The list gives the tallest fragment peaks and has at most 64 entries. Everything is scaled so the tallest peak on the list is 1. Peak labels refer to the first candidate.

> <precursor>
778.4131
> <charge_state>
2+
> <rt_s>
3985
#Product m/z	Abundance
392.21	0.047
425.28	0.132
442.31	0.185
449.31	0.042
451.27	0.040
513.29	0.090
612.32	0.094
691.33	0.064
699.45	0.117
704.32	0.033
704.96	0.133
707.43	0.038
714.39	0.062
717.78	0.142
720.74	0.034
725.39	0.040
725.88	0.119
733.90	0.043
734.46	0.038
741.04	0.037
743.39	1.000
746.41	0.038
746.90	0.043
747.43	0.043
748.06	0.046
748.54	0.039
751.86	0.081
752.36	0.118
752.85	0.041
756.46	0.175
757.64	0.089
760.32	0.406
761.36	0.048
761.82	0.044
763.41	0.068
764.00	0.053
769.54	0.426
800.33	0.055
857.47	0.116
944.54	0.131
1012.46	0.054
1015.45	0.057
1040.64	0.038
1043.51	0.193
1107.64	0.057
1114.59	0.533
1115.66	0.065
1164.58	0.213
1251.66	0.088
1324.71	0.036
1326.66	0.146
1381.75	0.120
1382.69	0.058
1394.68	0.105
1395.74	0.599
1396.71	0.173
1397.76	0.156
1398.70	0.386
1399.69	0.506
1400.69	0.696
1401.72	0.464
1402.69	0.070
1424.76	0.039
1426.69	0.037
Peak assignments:
392.21 → b1
425.28 → y4-NH3
442.31 → y4
449.31 → b2
513.29 → y5
612.32 → b3
699.45 → b4 or y6
756.46 → y7
757.64 → y7 isotope
769.54 → precursor-H2O^2
800.33 → b5
857.47 → y8 or b6
944.54 → y9
1043.51 → b7
1107.64 → y10
1114.59 → b8
1115.66 → b8 isotope
1164.58 → y11
1381.75 → b11
1382.69 → b11 isotope
Interpretation: [TMTpro]-SGYSTGWAPGLR
Confidence: 99%
Also possible: none close
Modified residues: a TMTpro tag on the N-terminus
Theoretical neutral mass: 1554.8115 Da
Mass error: +0.1 ppm
Share of listed intensity explained: 31%
Protein's organism: Streptomyces formicae
Neutral mass: 1554.812 Da

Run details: Taxonomy: Streptomyces formicae. Recorded for this sample: material: whole-cell biomass; medium: SFM agar; time: 5 days growth. Proteolytic enzyme: trypsin. Fragmentation by CID; spectra measured on Orbitrap Eclipse. Low-resolution MS/MS; allow 0.5 m/z on fragment masses.